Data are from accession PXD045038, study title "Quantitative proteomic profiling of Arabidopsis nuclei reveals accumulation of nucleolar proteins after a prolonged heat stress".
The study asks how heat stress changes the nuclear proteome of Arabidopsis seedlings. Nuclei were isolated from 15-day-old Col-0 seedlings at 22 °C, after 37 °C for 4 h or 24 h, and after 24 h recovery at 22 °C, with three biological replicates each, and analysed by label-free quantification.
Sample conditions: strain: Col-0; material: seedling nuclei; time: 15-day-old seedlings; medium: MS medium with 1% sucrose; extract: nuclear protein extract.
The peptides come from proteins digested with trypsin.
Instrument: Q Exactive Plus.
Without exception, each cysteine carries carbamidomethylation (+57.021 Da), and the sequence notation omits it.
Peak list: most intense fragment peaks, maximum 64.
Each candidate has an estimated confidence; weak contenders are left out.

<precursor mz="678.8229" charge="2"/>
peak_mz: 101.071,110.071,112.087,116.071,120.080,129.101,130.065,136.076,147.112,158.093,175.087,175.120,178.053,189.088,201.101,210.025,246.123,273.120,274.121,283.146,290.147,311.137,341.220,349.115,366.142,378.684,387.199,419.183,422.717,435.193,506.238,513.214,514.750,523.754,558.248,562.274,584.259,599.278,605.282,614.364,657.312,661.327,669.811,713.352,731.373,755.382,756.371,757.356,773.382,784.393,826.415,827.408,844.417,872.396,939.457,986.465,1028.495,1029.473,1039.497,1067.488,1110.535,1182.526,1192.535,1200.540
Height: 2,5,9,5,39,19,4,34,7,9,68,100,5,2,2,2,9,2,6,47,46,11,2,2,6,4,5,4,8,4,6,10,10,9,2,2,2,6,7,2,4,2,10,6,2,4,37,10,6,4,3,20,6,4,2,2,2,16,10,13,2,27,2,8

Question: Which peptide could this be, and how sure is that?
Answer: FYW[+15.9949]APTREDR
Estimated confidence: 90%

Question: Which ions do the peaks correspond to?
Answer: 175.120 y1 | 290.147 y2 | 419.183 y3 | 773.382 y6 | 387.199 y6++ | 844.417 y7 | 422.717 y7++ | 523.754 y8++ | 605.282 y9++ | 311.137 b2 | 513.214 b3 | 584.259 b4 | 1067.488 b8 | 1182.526 b9 | 158.093 y1-NH3 | 273.120 y2-NH3 | 755.382 y6-H2O | 756.371 y6-NH3 | 378.684 y6-NH3++ | 826.415 y7-H2O | 827.408 y7-NH3 | 1028.495 y8-H2O | 1029.473 y8-NH3 | 514.750 y8-H2O++ | 1192.535 y9-NH3 | 283.146 a2 | 1039.497 a8 | 669.811 precursor-H2O++ | 246.123 int W[+15.9949]A-CO | 274.121 int W[+15.9949]A | 366.142 int YW[+15.9949] | 599.278 int PTRED | 112.087 Imm-R-NH3 | 120.080 Imm-F | 136.076 Imm-Y

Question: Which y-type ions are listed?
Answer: y1, y2, y3, y6, y7, y8 and y9.

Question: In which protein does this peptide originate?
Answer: Ribulose bisphosphate carboxylase/oxygenase activase, chloroplastic (RCA, P10896), residues 303 to 312; the same sequence is also encoded elsewhere (other genes: 1).

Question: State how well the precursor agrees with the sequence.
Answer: Error +4.0 ppm vs. calculated m/z 678.8202.